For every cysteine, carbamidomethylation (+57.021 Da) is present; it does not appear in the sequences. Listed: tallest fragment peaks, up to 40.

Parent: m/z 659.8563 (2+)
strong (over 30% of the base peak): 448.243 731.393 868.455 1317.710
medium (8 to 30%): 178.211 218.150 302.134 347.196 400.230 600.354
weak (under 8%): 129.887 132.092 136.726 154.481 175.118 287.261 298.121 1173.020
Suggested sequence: LISHHMTVPQR
Assignment confidence: very high
Chemical formula: C57H95N19O15S
Monoisotopic mass: 1317.6976 Da
Intensity explained: 29%
Bond coverage: 5 of 10
Neutral mass: 1317.698 Da
Order not shown by the fragments: L1-H4, T7-V8, P9-Q10
Peak identities: y1 = 175.12; y3 = 400.23; y5 = 600.35; y6 = 731.39; y7 = 868.46

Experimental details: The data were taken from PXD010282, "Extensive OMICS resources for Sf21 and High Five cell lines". Organisms in this study: Spodoptera frugiperda and Trichoplusia ni. Conditions of this sample: strain: High Five; material: cells; extract: tryptic peptides, high pH reversed-phase prefractionated; method: MaxQuant Andromeda peak list, HCD FTMS. The enzyme used for digestion was trypsin. Multiply charged fragments may be listed at their singly charged m/z, since the data were charge-deconvoluted.